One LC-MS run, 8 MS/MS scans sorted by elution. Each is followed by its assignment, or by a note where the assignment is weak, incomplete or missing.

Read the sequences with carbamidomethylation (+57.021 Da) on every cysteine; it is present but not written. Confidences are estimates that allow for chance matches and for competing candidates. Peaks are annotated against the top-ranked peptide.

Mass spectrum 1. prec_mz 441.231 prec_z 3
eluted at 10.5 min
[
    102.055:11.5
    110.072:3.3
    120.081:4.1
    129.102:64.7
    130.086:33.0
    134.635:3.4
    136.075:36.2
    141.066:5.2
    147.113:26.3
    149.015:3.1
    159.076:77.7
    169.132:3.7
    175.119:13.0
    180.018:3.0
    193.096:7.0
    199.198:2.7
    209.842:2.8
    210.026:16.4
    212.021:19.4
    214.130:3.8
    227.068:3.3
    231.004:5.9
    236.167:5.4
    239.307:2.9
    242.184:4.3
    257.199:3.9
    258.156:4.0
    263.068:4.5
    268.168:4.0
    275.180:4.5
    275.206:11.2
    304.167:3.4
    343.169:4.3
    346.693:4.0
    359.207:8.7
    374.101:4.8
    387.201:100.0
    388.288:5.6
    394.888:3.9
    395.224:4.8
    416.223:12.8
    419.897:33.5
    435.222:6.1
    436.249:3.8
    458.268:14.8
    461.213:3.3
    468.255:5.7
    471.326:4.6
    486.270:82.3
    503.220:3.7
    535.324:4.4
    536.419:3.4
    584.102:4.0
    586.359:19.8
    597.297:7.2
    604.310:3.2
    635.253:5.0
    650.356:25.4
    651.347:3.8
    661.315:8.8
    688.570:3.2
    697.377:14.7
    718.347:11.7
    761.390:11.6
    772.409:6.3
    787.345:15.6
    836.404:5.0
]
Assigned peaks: no ion series assigned
Call: not identified

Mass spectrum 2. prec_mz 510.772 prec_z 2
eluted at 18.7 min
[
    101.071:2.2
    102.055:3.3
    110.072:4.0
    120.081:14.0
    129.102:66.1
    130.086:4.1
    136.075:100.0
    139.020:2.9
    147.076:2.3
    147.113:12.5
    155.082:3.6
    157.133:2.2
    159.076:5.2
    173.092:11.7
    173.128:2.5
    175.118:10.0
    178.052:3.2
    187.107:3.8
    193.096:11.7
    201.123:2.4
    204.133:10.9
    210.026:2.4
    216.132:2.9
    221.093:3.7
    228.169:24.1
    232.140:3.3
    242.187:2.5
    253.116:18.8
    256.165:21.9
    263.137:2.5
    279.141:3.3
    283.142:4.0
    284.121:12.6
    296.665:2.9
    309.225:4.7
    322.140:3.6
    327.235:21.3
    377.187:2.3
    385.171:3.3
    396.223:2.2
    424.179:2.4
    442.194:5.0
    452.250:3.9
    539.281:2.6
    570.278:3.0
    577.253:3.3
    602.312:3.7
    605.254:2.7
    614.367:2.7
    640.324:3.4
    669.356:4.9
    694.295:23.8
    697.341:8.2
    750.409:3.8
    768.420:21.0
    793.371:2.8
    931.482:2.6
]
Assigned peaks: no ion series assigned
Call: unassigned

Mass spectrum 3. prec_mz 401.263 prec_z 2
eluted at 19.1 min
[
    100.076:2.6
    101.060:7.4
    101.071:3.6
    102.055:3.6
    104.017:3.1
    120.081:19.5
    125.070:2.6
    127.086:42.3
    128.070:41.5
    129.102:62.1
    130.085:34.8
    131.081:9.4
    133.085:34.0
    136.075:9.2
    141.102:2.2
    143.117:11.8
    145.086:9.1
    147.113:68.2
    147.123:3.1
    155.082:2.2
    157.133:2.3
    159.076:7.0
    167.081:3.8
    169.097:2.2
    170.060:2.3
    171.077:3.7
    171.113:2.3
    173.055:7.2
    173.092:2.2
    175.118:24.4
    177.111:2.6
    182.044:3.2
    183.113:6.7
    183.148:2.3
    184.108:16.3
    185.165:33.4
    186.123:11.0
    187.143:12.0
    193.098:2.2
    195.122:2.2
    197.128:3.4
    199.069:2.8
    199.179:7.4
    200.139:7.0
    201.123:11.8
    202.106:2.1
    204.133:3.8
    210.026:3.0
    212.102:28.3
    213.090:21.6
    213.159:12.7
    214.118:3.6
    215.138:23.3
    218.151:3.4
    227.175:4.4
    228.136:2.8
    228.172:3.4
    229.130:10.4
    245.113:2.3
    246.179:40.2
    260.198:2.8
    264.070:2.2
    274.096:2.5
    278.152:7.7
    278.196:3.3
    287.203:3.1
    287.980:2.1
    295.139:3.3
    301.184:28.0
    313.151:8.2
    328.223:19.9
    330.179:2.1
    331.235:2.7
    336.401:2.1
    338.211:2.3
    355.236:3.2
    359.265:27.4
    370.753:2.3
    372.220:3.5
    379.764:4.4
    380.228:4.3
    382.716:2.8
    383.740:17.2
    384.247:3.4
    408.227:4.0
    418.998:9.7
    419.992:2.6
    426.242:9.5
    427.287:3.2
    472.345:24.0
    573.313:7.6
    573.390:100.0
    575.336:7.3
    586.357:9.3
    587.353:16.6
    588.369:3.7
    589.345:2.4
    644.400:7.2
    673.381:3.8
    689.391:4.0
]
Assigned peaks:
y1 147.113
y1-H2O 129.102
y2 246.179
y1-NH3 130.085
b3 301.184
y3 359.265
b5-NH3 426.242
b2 200.139
b2-NH3 183.113
b4 372.220
Call: KATAALVK - low

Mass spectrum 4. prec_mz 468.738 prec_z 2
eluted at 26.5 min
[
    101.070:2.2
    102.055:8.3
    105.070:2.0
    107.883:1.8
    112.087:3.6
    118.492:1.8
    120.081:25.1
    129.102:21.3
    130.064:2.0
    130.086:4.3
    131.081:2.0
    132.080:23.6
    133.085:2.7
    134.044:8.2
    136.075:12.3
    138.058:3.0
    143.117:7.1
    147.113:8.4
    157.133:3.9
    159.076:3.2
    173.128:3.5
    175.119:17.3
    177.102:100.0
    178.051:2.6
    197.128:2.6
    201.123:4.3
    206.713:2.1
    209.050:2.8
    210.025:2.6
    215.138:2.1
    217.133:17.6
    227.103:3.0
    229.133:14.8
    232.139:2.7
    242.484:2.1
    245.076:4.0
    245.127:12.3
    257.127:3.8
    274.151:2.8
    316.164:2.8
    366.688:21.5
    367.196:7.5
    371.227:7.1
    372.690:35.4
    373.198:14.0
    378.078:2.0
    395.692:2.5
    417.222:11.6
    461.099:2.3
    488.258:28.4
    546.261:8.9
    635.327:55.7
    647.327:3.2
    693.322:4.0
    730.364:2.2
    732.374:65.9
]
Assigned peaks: no ion series assigned
Call: unassigned

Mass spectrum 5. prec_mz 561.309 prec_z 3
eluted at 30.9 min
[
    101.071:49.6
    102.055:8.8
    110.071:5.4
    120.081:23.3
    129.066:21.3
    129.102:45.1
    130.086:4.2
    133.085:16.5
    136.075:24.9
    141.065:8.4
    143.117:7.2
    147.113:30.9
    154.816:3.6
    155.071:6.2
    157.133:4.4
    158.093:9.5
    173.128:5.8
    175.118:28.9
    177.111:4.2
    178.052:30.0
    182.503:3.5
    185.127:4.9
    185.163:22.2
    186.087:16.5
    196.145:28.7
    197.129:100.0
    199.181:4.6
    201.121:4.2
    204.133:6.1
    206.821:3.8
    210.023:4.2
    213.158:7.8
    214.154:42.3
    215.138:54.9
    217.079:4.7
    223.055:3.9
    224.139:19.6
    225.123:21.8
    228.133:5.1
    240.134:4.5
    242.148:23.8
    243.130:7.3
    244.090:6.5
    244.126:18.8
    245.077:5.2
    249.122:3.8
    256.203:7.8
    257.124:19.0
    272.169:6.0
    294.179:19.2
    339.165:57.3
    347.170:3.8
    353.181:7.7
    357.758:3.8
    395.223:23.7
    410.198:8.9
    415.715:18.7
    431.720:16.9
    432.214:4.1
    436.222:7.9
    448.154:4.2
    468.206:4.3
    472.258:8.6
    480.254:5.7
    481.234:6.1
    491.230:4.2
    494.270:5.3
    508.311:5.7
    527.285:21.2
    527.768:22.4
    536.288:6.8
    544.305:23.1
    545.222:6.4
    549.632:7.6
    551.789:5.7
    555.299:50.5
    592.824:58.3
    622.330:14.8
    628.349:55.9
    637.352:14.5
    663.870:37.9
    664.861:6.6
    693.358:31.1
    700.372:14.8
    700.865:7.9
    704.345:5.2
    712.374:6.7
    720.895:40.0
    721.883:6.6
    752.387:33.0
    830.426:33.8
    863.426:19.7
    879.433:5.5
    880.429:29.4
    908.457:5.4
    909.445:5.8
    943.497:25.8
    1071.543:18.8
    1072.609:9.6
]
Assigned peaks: no ion series assigned
Call: none found

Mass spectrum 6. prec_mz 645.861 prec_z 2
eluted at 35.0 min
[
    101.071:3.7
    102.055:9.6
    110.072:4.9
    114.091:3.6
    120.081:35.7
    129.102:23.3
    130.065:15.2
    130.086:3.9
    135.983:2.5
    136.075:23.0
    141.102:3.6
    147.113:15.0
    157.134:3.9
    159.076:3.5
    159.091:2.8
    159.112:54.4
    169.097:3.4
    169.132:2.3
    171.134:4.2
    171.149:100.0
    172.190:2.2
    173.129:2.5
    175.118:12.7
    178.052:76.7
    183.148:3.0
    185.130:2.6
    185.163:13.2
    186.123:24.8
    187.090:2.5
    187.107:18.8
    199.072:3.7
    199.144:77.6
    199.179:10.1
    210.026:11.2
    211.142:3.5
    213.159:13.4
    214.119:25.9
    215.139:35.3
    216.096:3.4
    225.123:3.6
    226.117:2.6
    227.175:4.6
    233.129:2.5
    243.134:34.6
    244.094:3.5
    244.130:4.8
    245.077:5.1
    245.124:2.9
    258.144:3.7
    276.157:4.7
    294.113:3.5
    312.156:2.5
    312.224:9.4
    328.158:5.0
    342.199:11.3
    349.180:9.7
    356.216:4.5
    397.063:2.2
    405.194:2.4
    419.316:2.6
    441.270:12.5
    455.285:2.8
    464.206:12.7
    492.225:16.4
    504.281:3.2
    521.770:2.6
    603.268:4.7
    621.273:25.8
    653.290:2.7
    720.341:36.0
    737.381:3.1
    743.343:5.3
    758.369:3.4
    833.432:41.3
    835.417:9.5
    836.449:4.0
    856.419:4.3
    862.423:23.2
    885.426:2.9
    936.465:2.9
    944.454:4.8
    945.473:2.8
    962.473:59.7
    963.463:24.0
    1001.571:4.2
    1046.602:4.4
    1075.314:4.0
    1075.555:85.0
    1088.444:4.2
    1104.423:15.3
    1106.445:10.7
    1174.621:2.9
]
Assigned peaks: no ion series assigned
Call: unassigned

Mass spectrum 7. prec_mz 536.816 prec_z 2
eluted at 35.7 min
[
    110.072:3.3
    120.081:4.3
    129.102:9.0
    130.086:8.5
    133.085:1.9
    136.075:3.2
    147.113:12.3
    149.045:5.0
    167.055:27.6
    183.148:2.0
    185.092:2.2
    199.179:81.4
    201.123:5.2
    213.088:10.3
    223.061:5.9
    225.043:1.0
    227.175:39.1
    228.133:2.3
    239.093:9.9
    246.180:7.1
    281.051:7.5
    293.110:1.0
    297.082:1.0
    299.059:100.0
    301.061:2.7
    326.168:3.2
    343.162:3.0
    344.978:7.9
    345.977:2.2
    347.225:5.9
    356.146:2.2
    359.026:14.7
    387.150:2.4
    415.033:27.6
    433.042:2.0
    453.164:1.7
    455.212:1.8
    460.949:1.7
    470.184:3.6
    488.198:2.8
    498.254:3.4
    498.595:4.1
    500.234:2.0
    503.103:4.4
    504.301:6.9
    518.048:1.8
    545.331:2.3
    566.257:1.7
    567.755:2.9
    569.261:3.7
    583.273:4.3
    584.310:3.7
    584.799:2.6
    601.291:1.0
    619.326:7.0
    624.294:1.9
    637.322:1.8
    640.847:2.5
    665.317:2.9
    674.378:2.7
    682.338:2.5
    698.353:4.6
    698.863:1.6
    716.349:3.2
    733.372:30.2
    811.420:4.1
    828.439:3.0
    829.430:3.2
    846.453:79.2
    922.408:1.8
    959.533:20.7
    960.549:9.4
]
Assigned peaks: no ion series assigned
Call: none found

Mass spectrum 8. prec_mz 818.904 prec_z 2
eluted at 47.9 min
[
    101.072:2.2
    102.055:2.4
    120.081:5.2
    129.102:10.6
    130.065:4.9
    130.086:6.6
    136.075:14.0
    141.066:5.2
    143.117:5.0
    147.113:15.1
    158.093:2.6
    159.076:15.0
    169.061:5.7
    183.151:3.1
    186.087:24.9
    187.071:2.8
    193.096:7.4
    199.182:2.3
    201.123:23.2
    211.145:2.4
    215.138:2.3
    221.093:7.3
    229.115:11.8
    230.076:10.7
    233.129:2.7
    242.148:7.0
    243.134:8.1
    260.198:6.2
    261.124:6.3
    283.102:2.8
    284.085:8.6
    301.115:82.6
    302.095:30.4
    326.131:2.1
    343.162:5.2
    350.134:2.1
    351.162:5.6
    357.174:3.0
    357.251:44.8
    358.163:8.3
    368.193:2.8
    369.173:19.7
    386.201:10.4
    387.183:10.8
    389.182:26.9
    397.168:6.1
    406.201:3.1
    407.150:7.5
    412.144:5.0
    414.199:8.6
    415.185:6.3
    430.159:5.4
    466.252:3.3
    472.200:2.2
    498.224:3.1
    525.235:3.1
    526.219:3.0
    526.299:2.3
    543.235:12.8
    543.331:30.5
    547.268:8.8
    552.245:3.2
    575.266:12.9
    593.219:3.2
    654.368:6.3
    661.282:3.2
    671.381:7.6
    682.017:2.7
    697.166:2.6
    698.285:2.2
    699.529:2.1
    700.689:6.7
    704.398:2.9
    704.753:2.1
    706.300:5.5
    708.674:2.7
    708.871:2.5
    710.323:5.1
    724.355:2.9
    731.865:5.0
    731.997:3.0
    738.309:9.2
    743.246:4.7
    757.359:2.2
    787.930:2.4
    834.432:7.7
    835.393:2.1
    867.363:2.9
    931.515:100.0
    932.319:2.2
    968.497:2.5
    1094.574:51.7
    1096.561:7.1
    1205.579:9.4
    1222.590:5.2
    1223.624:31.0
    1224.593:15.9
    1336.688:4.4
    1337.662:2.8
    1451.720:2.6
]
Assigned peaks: no ion series assigned
Call: no peptide assigned

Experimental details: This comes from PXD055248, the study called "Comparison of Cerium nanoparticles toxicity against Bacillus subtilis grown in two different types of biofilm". The sample under study is from Bacillus subtilis. The study compares the proteome of Bacillus subtilis grown in two biofilm modes, pellicle biofilm and swarming, and the bacterial response to cerium oxide and SiO2 nanoparticles at high and low concentrations in each mode. Shotgun proteomics was used to find differences linked to growth mode, such as sporulation, and to nanoparticle exposure, such as iron homeostasis. Enzyme used for proteolysis: trypsin. Analysis was carried out on Q Exactive.